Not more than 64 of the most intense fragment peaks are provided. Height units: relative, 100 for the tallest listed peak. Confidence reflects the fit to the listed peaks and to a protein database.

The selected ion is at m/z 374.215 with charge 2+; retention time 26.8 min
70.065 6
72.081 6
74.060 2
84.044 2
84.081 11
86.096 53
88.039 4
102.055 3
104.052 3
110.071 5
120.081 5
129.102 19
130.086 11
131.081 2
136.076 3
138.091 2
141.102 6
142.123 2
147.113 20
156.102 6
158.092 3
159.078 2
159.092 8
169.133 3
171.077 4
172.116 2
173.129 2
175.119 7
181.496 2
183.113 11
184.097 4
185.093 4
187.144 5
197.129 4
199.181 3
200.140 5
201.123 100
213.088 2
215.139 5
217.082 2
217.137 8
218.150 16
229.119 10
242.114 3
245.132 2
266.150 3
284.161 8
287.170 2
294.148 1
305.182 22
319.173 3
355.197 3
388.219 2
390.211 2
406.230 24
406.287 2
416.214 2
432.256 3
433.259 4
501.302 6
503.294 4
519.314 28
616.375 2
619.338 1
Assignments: 147.113 = y1 +K | 218.150 = y2 +A | 305.182 = y3 +S | 406.230 = y4 +T | 519.314 = y5 +L | 229.119 = b2 +DL | 129.102 = y1-H2O | 130.086 = y1-NH3 | 200.140 = y2-H2O | 287.170 = y3-H2O | 388.219 = y4-H2O | 501.302 = y5-H2O | 88.039 = a1 | 201.123 = a2 | 131.081 = internal-SA-CO | 159.078 = internal-SA | 187.144 = internal-LT-CO | 197.129 = internal-LT-H2O | 215.139 = internal-LT | 74.060 = T immonium | 84.081 = K-NH3 immonium | 86.096 = L/I immonium
Best hit: DLLTSAK
Match confidence: confident
Alternatives: n/a
Monoisotopic mass: 746.4174 Da; Share of listed intensity explained: 69%; Source protein: Rhoptry neck protein RON8 (RON8, S8F1T4); Position in protein: 1056-1062

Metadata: Sample species: Toxoplasma gondii ME49. Sample details: strain: ME49; extract: in-gel tryptic digest. Digestion: trypsin. Measured on Orbitrap Eclipse.